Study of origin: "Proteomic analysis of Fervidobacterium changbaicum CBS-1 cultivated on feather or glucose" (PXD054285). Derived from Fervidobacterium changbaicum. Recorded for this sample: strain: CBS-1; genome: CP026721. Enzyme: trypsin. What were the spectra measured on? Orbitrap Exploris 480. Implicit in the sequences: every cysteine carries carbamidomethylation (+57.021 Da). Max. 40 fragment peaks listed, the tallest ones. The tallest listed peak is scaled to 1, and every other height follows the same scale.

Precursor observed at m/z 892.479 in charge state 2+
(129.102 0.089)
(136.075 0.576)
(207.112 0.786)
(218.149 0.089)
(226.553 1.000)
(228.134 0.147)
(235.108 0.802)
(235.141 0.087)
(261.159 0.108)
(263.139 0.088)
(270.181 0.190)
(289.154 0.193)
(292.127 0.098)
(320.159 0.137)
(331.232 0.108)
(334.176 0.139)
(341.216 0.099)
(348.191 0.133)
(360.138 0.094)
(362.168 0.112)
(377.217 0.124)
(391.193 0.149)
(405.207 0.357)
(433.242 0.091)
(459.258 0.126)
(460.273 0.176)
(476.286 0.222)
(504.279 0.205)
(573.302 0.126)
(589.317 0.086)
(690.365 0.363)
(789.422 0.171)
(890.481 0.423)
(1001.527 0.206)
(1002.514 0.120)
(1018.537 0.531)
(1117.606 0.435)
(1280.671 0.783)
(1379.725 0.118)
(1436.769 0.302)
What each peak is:
129.10 y1-H2O
136.08 imm(Y)
207.11 a2
218.15 y2
228.13 int. VQ
235.11 b2
263.14 int. VY
270.18 int. LGV
320.16 int. GVY
331.23 y3
334.18 int. YLG
348.19 b3
360.14 int. TEE
377.22 a4
391.19 int. YVQ
405.21 b4
433.24 int. YLGV
460.27 y4
476.29 a5
504.28 b5
589.32 y5
690.37 y6
789.42 y7
890.48 y8
1018.54 y9
1117.61 y10
1280.67 y11
1379.73 y12
1436.77 y13
Ranking:
1. AYLGVYVQTVTEELAK - 0.99
Mods: none
Matched intensity: 78%
From protein: PDZ domain-containing protein (CBS1_03955, A0ABX5QR70)
Location: 260-275
Organism: Fervidobacterium changbaicum